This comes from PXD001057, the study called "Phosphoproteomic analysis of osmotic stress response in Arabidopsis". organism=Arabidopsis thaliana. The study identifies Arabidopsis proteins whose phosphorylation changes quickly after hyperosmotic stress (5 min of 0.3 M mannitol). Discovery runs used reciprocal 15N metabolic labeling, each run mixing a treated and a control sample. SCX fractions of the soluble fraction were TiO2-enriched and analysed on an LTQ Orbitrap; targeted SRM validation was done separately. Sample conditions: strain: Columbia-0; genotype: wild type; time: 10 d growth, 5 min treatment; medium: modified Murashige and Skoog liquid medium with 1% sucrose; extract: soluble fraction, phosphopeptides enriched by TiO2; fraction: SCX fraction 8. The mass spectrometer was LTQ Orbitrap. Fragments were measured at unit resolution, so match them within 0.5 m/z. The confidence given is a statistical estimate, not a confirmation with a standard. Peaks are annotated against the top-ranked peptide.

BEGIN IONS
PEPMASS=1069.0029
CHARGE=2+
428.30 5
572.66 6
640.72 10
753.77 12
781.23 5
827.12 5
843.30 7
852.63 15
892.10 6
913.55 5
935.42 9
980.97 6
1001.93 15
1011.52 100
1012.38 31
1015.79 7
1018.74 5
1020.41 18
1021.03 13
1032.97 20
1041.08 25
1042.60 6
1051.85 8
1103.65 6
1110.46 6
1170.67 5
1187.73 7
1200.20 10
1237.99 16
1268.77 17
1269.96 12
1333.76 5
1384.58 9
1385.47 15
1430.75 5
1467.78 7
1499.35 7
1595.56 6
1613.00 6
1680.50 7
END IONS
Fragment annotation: 428.30 y4-H3PO4, 572.66 y6-H3PO4, 640.72 b5, 753.77 b6, 852.63 b7, 980.97 b8, 1011.52 y9-NH3, 1012.38 y9-NH3 iso1, 1020.41 parent-H3PO4++, 1187.73 y11-H3PO4, 1237.99 b10, 1268.77 y11-NH3, 1269.96 y11-NH3 iso1, 1384.58 y12, 1467.78 b12
Suggested sequence: LLEHFLVQEQTEGSS(ph)PSR (fair, 75%) or LLEHFLVQEQTEGSSPS(ph)R (speculative, 15%) or LLEHFLVQEQTEGS(ph)SPSR (speculative, 10%)
Protein match: Root phototropism protein 3 (RPT3, Q9FMF5); Species: Arabidopsis thaliana; Measured neutral mass: 2135.991 Da